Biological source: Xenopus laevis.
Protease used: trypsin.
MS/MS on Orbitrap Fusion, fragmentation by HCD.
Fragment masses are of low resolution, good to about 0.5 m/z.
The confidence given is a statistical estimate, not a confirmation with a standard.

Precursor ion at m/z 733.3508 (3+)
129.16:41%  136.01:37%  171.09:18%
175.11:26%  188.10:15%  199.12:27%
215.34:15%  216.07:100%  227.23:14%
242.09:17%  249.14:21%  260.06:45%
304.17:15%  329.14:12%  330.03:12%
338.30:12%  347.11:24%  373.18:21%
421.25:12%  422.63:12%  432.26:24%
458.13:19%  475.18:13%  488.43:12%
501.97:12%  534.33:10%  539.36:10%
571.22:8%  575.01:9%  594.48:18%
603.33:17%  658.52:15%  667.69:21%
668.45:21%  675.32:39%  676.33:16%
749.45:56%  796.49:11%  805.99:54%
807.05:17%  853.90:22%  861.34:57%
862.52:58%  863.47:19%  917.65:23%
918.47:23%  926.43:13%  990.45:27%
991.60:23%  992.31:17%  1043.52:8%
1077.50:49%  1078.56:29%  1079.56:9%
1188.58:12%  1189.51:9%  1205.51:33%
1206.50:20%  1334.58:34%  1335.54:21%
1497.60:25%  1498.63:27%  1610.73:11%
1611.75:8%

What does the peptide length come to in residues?
Residues: 17.

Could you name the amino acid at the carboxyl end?
The residue is arginine (R).

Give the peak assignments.
175.11 y1+; 304.17 y2+; 432.26 y3+; 675.32 y5+; 338.30 y5++; 861.34 y6+; 990.45 y7+; 1077.50 y8+; 539.36 y8++; 1205.51 y9+; 603.33 y9++; 1334.58 y10+; 667.69 y10++; 1497.60 y11+; 749.45 y11++; 1610.73 y12+; 805.99 y12++; 862.52 y13++; 926.43 y14++; 992.31 y15++; 216.07 b2+; 347.11 b3+; 475.18 b4+; 594.48 y9-H2O++; 917.65 y14-H2O++; 199.12 b2-NH3+; 329.14 b3-H2O+; 458.13 b4-NH3+; 571.22 b5-NH3+; 488.43 b8-H2O++; 188.10 a2+; 136.01 Y immonium; 676.33 y5+ iso1; 1078.56 y8+ iso1; 1206.50 y9+ iso1; 1335.54 y10+ iso1; 1498.63 y11+ iso1; 1611.75 y12+ iso1

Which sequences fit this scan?
#1 TNMQLLYEQSEWGWKER [high, 99%]

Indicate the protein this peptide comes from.
N-alpha-acetyltransferase 40 (naa40, Q6NUH2), residues 79 to 95; it is shared, with other genes numbering 2.

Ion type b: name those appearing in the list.
b2, b3 and b4.

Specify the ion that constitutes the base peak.
The annotation at m/z 216.07 is b2+, which stands for the first 2 residues (TN), charge 1+.